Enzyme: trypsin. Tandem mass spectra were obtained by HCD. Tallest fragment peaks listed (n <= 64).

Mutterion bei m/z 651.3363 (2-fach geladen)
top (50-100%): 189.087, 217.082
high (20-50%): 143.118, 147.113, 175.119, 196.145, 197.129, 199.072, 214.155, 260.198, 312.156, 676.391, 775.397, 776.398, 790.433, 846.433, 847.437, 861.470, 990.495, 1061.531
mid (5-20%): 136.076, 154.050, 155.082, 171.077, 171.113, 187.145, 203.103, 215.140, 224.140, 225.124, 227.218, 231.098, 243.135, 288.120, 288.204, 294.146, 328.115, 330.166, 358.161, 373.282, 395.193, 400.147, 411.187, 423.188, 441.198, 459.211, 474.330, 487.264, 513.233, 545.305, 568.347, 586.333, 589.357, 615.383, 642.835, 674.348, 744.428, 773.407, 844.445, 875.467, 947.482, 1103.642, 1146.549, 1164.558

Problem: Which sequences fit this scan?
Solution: [-17.0265]-QLSEANSDTILK (confidence 99%)

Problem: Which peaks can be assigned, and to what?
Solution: 197.129 (a2), 861.470 (y8), 790.433 (y7), 147.113 (y1), 312.156 (b3), 260.198 (y2), 676.391 (y6), 288.120 (internal-SEA), 423.188 (b4-H2O), 225.124 (b2), 330.166 (internal-LSE), 441.198 (b4), 474.330 (y4), 844.445 (y8-NH3), 294.146 (b3-H2O), 589.357 (y5), 773.407 (y7-NH3), 373.282 (y3)

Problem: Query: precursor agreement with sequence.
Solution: Calc. m/z 651.3328, error +5.4 ppm.

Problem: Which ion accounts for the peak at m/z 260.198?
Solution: The ion y2 accounts for m/z 260.198: the last 2 residues (LK), charge 1+.